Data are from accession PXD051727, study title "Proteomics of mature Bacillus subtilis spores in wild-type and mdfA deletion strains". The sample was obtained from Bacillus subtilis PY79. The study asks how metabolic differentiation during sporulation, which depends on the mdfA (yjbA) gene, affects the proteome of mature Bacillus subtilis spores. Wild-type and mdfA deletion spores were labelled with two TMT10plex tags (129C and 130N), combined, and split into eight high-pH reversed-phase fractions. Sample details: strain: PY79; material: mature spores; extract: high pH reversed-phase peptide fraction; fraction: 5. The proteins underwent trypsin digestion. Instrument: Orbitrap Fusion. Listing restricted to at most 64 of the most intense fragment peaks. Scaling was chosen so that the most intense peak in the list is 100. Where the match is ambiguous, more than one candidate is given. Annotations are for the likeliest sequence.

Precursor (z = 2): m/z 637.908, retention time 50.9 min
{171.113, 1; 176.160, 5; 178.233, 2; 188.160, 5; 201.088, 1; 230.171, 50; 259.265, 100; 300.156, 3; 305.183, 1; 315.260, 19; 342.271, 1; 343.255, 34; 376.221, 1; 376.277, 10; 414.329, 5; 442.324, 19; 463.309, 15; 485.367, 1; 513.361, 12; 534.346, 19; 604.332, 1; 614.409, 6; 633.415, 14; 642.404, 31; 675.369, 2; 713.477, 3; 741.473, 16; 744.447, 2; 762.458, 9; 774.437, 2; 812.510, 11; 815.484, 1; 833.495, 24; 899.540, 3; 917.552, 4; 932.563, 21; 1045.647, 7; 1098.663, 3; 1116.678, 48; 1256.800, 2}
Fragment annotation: 230.171 -> cleaved tag, 343.255 -> b1, 642.404 -> b4, 833.495 -> y6, 932.563 -> y7, 442.324 -> b2, 534.346 -> y3, 315.260 -> a1, 741.473 -> b5, 463.309 -> y2, 633.415 -> y4, 513.361 -> b3, 812.510 -> b6, 376.277 -> y1, 762.458 -> y5, 614.409 -> a4, 414.329 -> a2, 713.477 -> a5, 899.540 -> b7, 300.156 -> int(VAE), 744.447 -> y5-H2O, 485.367 -> a3, 171.113 -> int(VA), 201.088 -> int(AE), 815.484 -> y6-H2O
Candidate: [TMT6plex]-LVAEVASK[TMT6plex], confident, 99%
PTMs: a TMT 6/10/11-plex tag on the N-terminus and a TMT 6/10/11-plex tag on K8; Chemical formula: C52[13C]8H105N11[15N]2O16; Theoretical neutral mass: 1273.8011 Da; From protein: Chaperonin GroEL (groEL, P28598); Residues the ladder does not order: none